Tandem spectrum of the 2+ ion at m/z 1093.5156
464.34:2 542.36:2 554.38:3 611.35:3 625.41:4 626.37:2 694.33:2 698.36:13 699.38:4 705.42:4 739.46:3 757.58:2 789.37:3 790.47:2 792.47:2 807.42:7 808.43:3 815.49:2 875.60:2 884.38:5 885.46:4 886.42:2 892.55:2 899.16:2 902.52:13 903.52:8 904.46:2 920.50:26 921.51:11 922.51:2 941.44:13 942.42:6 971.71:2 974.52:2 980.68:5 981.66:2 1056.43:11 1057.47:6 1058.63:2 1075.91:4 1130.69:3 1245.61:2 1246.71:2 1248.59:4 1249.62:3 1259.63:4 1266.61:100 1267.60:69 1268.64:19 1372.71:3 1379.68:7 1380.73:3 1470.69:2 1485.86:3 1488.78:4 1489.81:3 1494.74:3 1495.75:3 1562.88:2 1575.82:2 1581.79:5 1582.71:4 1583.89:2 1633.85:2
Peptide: LLYSQSDIPIDGWSFEC[Carbamidomethyl]R, probability 0.99
PTMs: carbamidomethylation on C17 | Chemical formula: C98H144N24O31S | Theoretical neutral mass: 2185.0150 Da | Mass error: +0.8 ppm | Backbone bonds with an ion: 11 of 17 | Order not fixed by the main ion series: S4-Q5, P9-I10, F15-R18
Fragment matches:
464.34 2 none
542.36 2 none
554.38 3 none
611.35 3 y4
625.41 4 none
626.37 2 none
694.33 2 none
698.36 13 y5
699.38 4 y5 13C
705.42 4 none
739.46 3 none
757.58 2 none
789.37 3 b7-H2O
790.47 2 none
792.47 2 none
807.42 7 b7
808.43 3 b7 13C
815.49 2 none
875.60 2 none
884.38 5 y6
885.46 4 none
886.42 2 none
892.55 2 a8
899.16 2 y15^2+
902.52 13 b8-H2O
903.52 8 none
904.46 2 none
920.50 26 b8
921.51 11 b8 13C
922.51 2 none
941.44 13 y7
942.42 6 y7 13C
971.71 2 none
974.52 2 none
980.68 5 y16^2+
981.66 2 none
1056.43 11 y8
1057.47 6 y8 13C
1058.63 2 none
1075.91 4 none
1130.69 3 b10
1245.61 2 b11
1246.71 2 b11 13C
1248.59 4 y10-H2O
1249.62 3 none
1259.63 4 none
1266.61 100 y10
1267.60 69 y10 13C
1268.64 19 none
1372.71 3 none
1379.68 7 y11
1380.73 3 y11 13C
1470.69 2 none
1485.86 3 none
1488.78 4 b13
1489.81 3 b13 13C
1494.74 3 y12
1495.75 3 y12 13C
1562.88 2 none
1575.82 2 b14
1581.79 5 y13
1582.71 4 y13 13C
1583.89 2 none
1633.85 2 none

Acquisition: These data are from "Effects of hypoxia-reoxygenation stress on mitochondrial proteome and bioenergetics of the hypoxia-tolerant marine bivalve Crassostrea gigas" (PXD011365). Sample: Magallana gigas. Proteins were digested with trypsin. Expect fragment mass errors of up to 0.5 m/z.